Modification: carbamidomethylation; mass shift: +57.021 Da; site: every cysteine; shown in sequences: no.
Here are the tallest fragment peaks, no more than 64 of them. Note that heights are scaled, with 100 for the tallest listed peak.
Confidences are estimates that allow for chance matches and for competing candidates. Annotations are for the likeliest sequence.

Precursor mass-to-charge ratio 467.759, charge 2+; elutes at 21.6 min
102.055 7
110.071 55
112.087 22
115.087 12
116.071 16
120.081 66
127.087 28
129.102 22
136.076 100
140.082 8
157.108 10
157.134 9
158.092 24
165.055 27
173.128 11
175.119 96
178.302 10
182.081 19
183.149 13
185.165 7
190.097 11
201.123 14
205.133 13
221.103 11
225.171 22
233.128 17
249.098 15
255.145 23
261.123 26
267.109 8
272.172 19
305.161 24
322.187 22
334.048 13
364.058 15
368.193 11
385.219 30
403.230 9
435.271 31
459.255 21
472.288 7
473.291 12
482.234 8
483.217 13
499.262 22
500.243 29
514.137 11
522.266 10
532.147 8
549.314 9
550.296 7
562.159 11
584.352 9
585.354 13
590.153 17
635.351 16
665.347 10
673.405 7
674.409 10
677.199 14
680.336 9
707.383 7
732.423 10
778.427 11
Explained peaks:
m/z 175.119: y1 +R
m/z 322.187: y2 +F
m/z 435.271: y3 +I
m/z 550.296: y4 +N(deam)
m/z 385.219: b3 +RID
m/z 500.243: b4 +N(deam)
m/z 157.108: y1-H2O
m/z 158.092: y1-NH3
m/z 305.161: y2-NH3
m/z 368.193: b3-NH3
m/z 482.234: b4-H2O
m/z 483.217: b4-NH3
m/z 112.087: imm(R-NH3)
m/z 120.081: imm(F)
Likeliest peptide: RIDN(deam)IFR
Reliability: very high
Chemical formula: C41H67N13O12
Calculated monoisotopic mass: 933.5032 Da
Explained intensity: 33%
Neutral mass: 933.503 Da

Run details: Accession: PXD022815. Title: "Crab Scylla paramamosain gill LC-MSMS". The sample under study is from Scylla paramamosain. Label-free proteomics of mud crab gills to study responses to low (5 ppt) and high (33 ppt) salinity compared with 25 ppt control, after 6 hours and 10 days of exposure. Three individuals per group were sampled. enzyme=trypsin. Mass spectrometer: Orbitrap Fusion Lumos. Fragmentation method: HCD.